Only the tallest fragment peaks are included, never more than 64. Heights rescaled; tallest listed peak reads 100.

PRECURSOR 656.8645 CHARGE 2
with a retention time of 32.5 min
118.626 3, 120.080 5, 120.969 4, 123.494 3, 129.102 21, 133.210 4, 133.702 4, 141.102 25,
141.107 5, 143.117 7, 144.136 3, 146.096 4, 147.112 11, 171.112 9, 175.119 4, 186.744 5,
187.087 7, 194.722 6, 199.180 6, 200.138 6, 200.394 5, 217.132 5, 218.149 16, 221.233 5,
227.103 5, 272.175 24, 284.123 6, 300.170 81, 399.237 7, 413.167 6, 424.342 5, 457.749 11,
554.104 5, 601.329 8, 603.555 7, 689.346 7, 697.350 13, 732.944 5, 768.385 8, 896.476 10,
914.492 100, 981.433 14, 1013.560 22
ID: IWVPKNLEDAK, 99%
PTMs: none
Molecular formula: C61H97N15O17
Precursor mass error: -3.2 ppm
Explained intensity: 63%
Source protein: succinate dehydrogenase (Fjoh_0676, A5FM52)
Position in protein: 293-303
Taxon: Flavobacterium johnsoniae
Precursor neutral mass: 1311.714 Da
Order taken from the database: I1-W2, P4-K5, N6-D9
Assignments: 147.112 -> y1, 218.149 -> y2, 689.346 -> y6, 914.492 -> y8, 457.749 -> y8^2+, 1013.560 -> y9, 300.170 -> b2, 399.237 -> b3, 129.102 -> y1-18, 200.138 -> y2-18, 896.476 -> y8-18, 272.175 -> a2, 697.350 -> int PKNLED

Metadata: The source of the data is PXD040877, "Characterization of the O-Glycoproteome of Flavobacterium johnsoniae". organism=Flavobacterium johnsoniae UW101. Conditions of this sample: strain: UW101; extract: SDS-PAGE gel bands, trypsin digest. The digestion used trypsin. Instrument used: Orbitrap Fusion Lumos.